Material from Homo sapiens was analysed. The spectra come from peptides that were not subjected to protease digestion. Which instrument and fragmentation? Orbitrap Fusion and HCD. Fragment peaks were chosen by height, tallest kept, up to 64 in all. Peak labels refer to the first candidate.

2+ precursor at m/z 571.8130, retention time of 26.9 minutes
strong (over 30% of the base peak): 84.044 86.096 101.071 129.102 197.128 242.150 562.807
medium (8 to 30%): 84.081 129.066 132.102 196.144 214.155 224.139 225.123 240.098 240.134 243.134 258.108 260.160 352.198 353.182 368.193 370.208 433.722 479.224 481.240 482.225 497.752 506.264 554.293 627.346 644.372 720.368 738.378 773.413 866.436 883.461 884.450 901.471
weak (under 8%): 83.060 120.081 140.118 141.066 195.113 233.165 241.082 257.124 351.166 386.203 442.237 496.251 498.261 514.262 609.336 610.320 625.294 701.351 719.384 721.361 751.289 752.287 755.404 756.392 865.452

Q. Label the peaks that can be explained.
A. 132.10 -> y1 +L; 260.16 -> y2 +Q; 644.37 -> y5 +KQQ; 773.41 -> y6 +E; 901.47 -> y7 +Q; 242.15 -> b2 +QL; 370.21 -> b3 +Q; 627.35 -> b5 +EK; 755.40 -> b6 +Q; 883.46 -> b7 +Q; 442.24 -> b7 2+; 506.26 -> b8 2+ +Q; 243.13 -> y2-NH3; 756.39 -> y6-NH3; 884.45 -> y7-NH3; 224.14 -> b2-H2O; 225.12 -> b2-NH3; 352.20 -> b3-H2O; 353.18 -> b3-NH3; 481.24 -> b4-H2O; 482.23 -> b4-NH3; 609.34 -> b5-H2O; 610.32 -> b5-NH3; 738.38 -> b6-NH3; 865.45 -> b7-H2O; 866.44 -> b7-NH3; 433.72 -> b7-NH3 2+; 497.75 -> b8-NH3 2+; 101.07 -> a1; 214.16 -> a2; 562.81 -> parent-H2O 2+; 240.10 -> internal QE-H2O; 257.12 -> internal QQ; 258.11 -> internal QE; 368.19 -> internal QEK-H2O; 386.20 -> internal QEK; 514.26 -> internal QEKQ; 84.04 -> Imm-E-H2O; 84.08 -> Imm-K-NH3; 86.10 -> Imm-L/I

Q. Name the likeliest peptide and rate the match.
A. QLQEKQQQL
Reliability: 99%

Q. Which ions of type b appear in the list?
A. b2, b3, b5, b6, b7 and b8.

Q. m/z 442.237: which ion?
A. m/z: 442.237 | Ion: b7 2+ | Description: the first 7 residues (QLQEKQQ), charge 2+

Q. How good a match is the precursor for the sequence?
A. That is an error of +2.0 ppm, since the calculated m/z is 571.8118.